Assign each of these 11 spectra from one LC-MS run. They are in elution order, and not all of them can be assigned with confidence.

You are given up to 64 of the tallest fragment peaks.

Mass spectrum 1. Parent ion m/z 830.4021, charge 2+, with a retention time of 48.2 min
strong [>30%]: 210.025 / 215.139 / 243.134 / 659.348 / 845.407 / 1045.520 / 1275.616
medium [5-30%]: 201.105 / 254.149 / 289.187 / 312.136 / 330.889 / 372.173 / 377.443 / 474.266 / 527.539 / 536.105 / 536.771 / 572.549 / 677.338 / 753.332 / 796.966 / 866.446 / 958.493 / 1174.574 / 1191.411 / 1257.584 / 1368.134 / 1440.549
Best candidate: VGPMTESLGEGQGQAAK
Estimated probability: 99%
Competing matches: none found
Calculated monoisotopic mass: 1658.7934 Da | Matched intensity: 47%
Fragment assignments: b3 (254.149) | y3 (289.187) | y5 (474.266) | y7 (659.348) | y9 (845.407) | y10 (958.493) | y11 (1045.520) | y12 (1174.574) | y13 (1275.616)

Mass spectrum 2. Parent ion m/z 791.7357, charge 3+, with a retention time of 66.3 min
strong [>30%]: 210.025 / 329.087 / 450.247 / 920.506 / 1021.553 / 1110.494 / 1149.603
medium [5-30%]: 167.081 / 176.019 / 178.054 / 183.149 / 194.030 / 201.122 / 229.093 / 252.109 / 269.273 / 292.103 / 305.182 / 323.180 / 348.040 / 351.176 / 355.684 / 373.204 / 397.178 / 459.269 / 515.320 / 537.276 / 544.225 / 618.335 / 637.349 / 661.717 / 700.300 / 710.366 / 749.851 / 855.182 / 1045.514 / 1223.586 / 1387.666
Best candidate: HGGVVSVNNMDIQTPLNHGNLR selected as M+1
Estimated probability: 90%
Competing matches: none found
Calculated monoisotopic mass: 2371.1815 Da | Matched intensity: 55%
Fragment assignments: internal-NN (229.093) | b3 (252.109) | a4 (323.180) | b4 (351.176) | y6^2 (355.684) | b5 (450.247) | y4 (459.269) | b6 (537.276) | b7-18 (618.335) | y6 (710.366) | y8 (920.506) | y9 (1021.553) | b11 (1110.494) | y10 (1149.603) | b12 (1223.586)

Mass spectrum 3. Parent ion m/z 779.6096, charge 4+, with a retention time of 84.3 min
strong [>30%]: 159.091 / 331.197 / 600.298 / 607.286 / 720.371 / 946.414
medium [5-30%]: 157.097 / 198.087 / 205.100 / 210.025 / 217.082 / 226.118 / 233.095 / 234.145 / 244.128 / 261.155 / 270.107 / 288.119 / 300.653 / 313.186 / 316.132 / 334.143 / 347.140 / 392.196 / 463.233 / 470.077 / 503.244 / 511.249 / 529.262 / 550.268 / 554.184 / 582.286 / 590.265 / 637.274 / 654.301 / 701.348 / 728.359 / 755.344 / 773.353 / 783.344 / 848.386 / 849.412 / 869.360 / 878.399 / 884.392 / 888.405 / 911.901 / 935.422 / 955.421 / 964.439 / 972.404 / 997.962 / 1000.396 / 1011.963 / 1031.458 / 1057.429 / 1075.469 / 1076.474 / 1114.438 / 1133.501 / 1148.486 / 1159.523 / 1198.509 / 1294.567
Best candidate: LGDKDAQC[Carbamidomethyl]SGLQDRYDSLQDELGSAMNK selected as M+1
Estimated probability: 98%
Competing matches: none found
Calculated monoisotopic mass: 3113.4030 Da | Matched intensity: 47%
Fragment assignments: y2-17 (244.128) | y2 (261.155) | b6^2 (300.653) | internal-GSAM (347.140) | y3 (392.196) | y4 (463.233) | b5-18 (511.249) | b5 (529.262) | y5 (550.268) | b6-18 (582.286) | y6-17 (590.265) | b6 (600.298) | y6 (607.286) | y7 (720.371) | b7 (728.359) | y8 (849.412) | b16^2 (911.901) | b17^2 (955.421) | y9 (964.439) | b18^2 (1011.963) | y10-17 (1075.469) | y10-17 13C (1076.474) | b20^2 (1133.501)

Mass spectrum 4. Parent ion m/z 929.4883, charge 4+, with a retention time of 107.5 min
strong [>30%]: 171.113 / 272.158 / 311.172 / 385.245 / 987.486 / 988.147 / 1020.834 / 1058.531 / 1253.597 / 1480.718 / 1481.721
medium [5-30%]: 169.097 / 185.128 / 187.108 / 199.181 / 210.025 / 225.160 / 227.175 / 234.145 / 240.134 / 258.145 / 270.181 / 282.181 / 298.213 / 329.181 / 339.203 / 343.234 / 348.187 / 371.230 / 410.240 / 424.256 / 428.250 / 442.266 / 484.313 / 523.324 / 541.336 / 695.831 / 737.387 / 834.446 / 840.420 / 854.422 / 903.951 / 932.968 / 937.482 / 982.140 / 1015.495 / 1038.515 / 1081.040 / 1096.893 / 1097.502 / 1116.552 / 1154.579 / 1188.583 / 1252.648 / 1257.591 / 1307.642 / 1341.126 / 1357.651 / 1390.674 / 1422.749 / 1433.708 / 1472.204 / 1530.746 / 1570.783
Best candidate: GIVSALIVPALEEEKNKDMATLHGVC[Carbamidomethyl]GTNFAVNSK selected as M+2
Estimated probability: 90%
Competing matches: none found
Calculated monoisotopic mass: 3711.8964 Da | Matched intensity: 46%
Fragment assignments: b2 (171.113) | y2 (234.145) | internal-VSA-18 (240.134) | internal-VSA (258.145) | b3 (270.181) | internal-SAL (272.158) | internal-PAL (282.181) | internal-ALI (298.213) | b4-18 (339.203) | y3 (348.187) | internal-IVSA (371.230) | internal-SALI (385.245) | b5-18 (410.240) | b5 (428.250) | b6-18 (523.324) | b6 (541.336) | y13^2 (695.831) | b21^3 (737.387) | y17^2 (903.951) | y9 (937.482) | y27^3 (987.486) | y10 (1097.502) | y12 (1253.597) | y13 (1390.674) | y27-17^2 (1472.204) | y27^2 (1480.718)

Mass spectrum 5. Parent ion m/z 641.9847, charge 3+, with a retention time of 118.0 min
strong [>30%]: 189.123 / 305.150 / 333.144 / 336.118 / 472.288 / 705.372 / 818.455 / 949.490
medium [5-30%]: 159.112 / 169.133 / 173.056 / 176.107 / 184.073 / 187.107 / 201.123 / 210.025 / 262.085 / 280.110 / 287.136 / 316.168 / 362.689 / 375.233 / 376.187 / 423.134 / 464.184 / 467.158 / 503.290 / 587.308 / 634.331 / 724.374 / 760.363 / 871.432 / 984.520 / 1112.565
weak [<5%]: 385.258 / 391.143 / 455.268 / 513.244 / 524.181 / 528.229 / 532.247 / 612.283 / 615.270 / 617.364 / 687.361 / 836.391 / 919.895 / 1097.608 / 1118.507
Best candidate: GVFTC[Carbamidomethyl]FDILFHDPTVR
Estimated probability: 99%
Competing matches: none found
Calculated monoisotopic mass: 1922.9349 Da | Matched intensity: 27%
Fragment assignments: y6^2 (362.689) | y3 (375.233) | internal-FDI (376.187) | internal-C[Carbamidomethyl]FD (423.134) | y4-17 (455.268) | y4 (472.288) | internal-LFHD (513.244) | internal-TC[Carbamidomethyl]FD (524.181) | y5 (587.308) | y6 (724.374) | y12^2 (760.363) | y7 (871.432) | y8 (984.520) | y9 (1097.608)

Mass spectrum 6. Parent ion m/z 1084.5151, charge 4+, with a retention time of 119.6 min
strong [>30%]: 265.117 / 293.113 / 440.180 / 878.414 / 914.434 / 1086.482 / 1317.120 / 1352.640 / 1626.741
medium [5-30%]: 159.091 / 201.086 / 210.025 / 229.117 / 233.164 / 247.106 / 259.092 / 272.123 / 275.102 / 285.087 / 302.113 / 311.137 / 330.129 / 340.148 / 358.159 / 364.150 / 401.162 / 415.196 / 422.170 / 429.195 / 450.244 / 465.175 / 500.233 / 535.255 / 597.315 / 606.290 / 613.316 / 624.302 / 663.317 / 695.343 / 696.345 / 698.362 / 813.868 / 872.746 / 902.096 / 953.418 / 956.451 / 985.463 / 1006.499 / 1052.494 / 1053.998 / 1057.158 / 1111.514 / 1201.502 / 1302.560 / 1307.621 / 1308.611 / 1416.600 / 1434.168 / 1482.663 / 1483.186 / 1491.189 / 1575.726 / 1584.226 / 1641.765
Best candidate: EYFIAAEEVLWDYAPSQVN[Deamidated]HGTGKPLNTDGDSETFFQR selected as M+2
Estimated probability: 45%
Competing matches: EYFIAAEEVLWDYAPSQVNHGTGKPLNTDGDSETFFQR selected as M+3 (confidence 40%)
The 1 Da shift has two readings: isotope or deamidation.
Fragment assignments (first sequence): imm. W (159.091) | internal-AE (201.086) | internal-EV (229.117) | internal-EE (259.092) | a2 (265.117) | internal-AAE (272.123) | b2-18 (275.102) | b2 (293.113) | internal-WD (302.113) | internal-YF (311.137) | internal-AEE (330.129) | internal-EEV-18 (340.148) | internal-EEV (358.159) | internal-LWD (415.196) | b3-18 (422.170) | internal-AEEV (429.195) | b3 (440.180) | y3 (450.244) | internal-WDY (465.175) | b4-18 (535.255) | y4 (597.315) | b5-18 (606.290) | b5 (624.302) | b6 (695.343) | b6 13C (696.345) | y5 (698.362) | y14^2 (813.868) | y24^3 (878.414) | y25^3 (902.096) | y7 (914.434) | b8 (953.418) | y26^3 (956.451) | y18^2 (985.463) | b9 (1052.494) | y19^2 (1053.998) | y9 (1086.482) | y20^2 (1111.514) | y10 (1201.502) | y11 (1302.560) | y24-17^2 (1308.611) | y24^2 (1317.120) | y25^2 (1352.640) | y12 (1416.600) | y26^2 (1434.168) | y27-18^2 (1482.663) | y27-17^2 (1483.186) | y28-18^2 (1575.726) | y14 (1626.741)

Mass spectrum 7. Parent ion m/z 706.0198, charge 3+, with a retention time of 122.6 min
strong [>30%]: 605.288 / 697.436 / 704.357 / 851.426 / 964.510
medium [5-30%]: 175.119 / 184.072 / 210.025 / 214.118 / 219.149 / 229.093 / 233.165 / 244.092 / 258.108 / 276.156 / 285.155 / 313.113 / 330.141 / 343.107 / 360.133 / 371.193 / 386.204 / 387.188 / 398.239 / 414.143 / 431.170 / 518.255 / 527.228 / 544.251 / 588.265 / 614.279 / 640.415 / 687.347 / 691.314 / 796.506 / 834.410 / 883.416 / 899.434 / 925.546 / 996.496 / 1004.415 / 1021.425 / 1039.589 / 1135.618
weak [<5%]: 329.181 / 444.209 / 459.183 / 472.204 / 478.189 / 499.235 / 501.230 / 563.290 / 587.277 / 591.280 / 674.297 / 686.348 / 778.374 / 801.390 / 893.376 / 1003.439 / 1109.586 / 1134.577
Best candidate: NNM[Oxidation]AIFSDAGLLFVSNQEK selected as M+2
Estimated probability: 90%
Competing matches: none found
Calculated monoisotopic mass: 2113.0150 Da | Matched intensity: 46%
Fragment assignments: b2 (229.093) | internal-DAG (244.092) | internal-QE (258.108) | y2 (276.156) | internal-SNQ (330.141) | y3-18 (386.204) | y3-17 (387.188) | internal-SNQE (459.183) | y4-17 (501.230) | y4 (518.255) | y5-18 (587.277) | y5-17 (588.265) | y5 (605.288) | y6-18 (686.348) | y6-18 13C (687.347) | y6 (704.357) | y7 (851.426) | y8 (964.510)

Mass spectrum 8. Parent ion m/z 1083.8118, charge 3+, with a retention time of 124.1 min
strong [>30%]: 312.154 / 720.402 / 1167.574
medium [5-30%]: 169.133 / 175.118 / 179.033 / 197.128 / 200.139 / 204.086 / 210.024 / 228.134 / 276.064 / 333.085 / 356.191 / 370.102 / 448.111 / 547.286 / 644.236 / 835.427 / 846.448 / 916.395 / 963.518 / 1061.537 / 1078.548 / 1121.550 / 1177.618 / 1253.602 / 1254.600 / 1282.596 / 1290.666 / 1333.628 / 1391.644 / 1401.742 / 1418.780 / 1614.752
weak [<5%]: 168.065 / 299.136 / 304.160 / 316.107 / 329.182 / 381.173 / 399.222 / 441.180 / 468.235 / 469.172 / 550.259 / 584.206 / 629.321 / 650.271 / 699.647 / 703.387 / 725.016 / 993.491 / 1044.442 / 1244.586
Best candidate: C[Pyro-carbamidomethyl]EPVDC[Carbamidomethyl]GDPDTSSDEALQLVDKDPSTLFR
Estimated probability: 40%
Competing matches: none found
Fragment assignments: internal-PV-28 (169.133) | y1 (175.118) | internal-PV (197.128) | internal-DC[Carbamidomethyl] (276.064) | internal-PVD (312.154) | internal-DC[Carbamidomethyl]G (333.085) | b3 (370.102) | internal-PSTL (399.222) | a4 (441.180) | internal-DC[Carbamidomethyl]GD (448.111) | b4 (469.172) | b5 (584.206) | internal-PVDC[Carbamidomethyl]GD (644.236) | y6-17 (703.387) | y6 (720.402) | y7 (835.427) | y8 (963.518) | y19^2 (1061.537) | y9 (1078.548) | y21^2 (1167.574) | y10 (1177.618) | y23-18^2 (1244.586) | y23^2 (1253.602) | y24^2 (1333.628) | y12-17 (1401.742) | y12 (1418.780)

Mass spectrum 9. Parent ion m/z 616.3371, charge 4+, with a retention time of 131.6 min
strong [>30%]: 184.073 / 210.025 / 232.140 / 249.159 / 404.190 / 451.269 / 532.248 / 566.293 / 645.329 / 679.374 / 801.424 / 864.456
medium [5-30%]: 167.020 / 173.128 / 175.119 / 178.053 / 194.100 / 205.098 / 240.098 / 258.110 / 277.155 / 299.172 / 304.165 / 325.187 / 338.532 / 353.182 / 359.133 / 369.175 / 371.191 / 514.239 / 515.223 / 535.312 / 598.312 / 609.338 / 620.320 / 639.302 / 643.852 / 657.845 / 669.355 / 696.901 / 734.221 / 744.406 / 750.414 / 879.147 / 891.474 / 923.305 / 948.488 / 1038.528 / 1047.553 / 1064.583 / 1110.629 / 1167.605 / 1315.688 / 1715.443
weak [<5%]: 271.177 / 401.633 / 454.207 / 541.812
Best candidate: YLFGKPVTGFGFVVFGVIQGDGR selected as M+2
Estimated probability: 99%
Competing matches: none found
Calculated monoisotopic mass: 2459.3002 Da | Matched intensity: 43%
Fragment assignments: y1 (175.119) | internal-FG (205.098) | y2 (232.140) | a2 (249.159) | y5-17^2 (258.110) | b2 (277.155) | internal-IQG (299.172) | internal-GFV (304.165) | y4 (404.190) | y5-18 (514.239) | y5-17 (515.223) | y5 (532.248) | b5 (609.338) | y6 (645.329) | b12^2 (657.845) | y7 (744.406) | y8 (801.424) | y9 (948.488) | y10 (1047.553) | b11 (1167.605)

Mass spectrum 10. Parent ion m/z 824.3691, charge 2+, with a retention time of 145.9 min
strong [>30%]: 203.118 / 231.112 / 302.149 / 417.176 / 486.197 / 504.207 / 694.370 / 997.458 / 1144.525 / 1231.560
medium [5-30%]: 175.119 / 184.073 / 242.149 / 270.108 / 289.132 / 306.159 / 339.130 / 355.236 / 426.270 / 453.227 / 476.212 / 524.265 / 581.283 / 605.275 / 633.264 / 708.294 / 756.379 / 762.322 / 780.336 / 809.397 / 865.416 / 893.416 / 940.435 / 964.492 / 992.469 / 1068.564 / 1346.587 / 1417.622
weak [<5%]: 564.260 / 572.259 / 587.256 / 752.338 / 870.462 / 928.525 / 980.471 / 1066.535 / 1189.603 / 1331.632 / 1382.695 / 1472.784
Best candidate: [Delta:H(2)C(2)]-FGADSFGMDLGAFMR
Estimated probability: 90%
Competing matches: none found
Calculated monoisotopic mass: 1646.7221 Da | Matched intensity: 82%
Fragment assignments: y1 (175.119) | a2 (203.118) | b2 (231.112) | internal-LGA (242.149) | y2-17 (289.132) | b3 (302.149) | y2 (306.159) | b4 (417.176) | y3 (453.227) | a5 (476.212) | b5-18 (486.197) | b5 (504.207) | y4 (524.265) | y5-17 (564.260) | y5 (581.283) | b6-18 (633.264) | y6 (694.370) | b7 (708.294) | y7 (809.397) | y8 (940.435) | y9 (997.458) | y10 (1144.525) | y11 (1231.560) | y12 (1346.587) | y13 (1417.622)

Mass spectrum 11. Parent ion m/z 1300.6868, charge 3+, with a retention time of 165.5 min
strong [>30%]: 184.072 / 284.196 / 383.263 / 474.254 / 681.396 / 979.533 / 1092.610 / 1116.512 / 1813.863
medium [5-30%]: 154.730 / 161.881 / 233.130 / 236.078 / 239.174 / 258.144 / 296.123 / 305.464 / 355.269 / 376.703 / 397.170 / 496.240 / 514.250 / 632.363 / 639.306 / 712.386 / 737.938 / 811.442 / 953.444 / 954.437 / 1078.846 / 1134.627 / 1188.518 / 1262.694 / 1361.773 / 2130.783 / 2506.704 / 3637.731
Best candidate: LAVVPEMAPLLQVLVYSM[Oxidation]LPSETVIAYSMNFPTEK selected as M+3
Estimated probability: 90%
Competing matches: none found
Calculated monoisotopic mass: 3896.0065 Da | Matched intensity: 46%
Fragment assignments: y2-18 (258.144) | b3 (284.196) | a4 (355.269) | b4 (383.263) | y4 (474.254) | internal-PSETV (514.250) | b8 (811.442) | y8 (953.444) | y9 (1116.512) | b12 (1262.694) | b13 (1361.773) | y16 (1813.863)

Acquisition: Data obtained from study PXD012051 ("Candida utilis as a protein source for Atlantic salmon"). This one is from Salmo salar. Conditions of this sample: material: blood plasma. Digestion: trypsin. Instrument | Q Exactive.